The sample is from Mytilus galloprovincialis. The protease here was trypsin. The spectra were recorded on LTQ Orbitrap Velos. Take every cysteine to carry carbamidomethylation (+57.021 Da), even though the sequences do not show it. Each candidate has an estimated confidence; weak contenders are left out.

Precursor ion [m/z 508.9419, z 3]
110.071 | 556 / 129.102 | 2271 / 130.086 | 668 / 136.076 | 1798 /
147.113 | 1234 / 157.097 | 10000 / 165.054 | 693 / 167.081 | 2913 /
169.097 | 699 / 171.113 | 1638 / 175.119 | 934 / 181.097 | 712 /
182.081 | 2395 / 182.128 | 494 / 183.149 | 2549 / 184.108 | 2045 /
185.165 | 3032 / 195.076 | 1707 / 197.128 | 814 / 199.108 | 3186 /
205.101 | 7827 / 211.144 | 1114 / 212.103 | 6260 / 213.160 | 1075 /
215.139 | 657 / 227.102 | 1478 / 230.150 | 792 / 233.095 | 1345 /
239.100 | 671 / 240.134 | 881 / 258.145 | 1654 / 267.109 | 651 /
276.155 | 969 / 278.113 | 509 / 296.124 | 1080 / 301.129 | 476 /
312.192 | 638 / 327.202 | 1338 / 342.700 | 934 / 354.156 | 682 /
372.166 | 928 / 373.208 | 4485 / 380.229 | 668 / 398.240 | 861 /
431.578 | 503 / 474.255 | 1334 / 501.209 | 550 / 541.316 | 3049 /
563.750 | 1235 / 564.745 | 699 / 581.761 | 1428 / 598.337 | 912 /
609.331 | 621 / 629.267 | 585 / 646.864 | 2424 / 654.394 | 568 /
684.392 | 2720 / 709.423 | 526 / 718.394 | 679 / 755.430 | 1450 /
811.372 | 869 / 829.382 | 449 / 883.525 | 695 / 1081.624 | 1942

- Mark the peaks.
  - y1-H2O, 129.102
- y1-NH3, 130.086
- y1, 147.113
- a2, 205.101
- b2, 233.095
- y2-H2O, 258.145
- y2, 276.155
- internal PIT, 312.192
- internal PTK, 327.202
- y6^2+, 342.700
- y3, 373.208
- internal PTKA, 398.240
- y12^3+, 431.578
- y4, 474.255
- y10^2+, 541.316
- y11^2+, 598.337
- internal PNPTKA, 609.331
- y12^2+, 646.864
- y6, 684.392
- y7, 755.430
- y8, 883.525
- y10, 1081.624

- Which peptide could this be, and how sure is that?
  TMPNPTKAPITPEK (prob. 99%)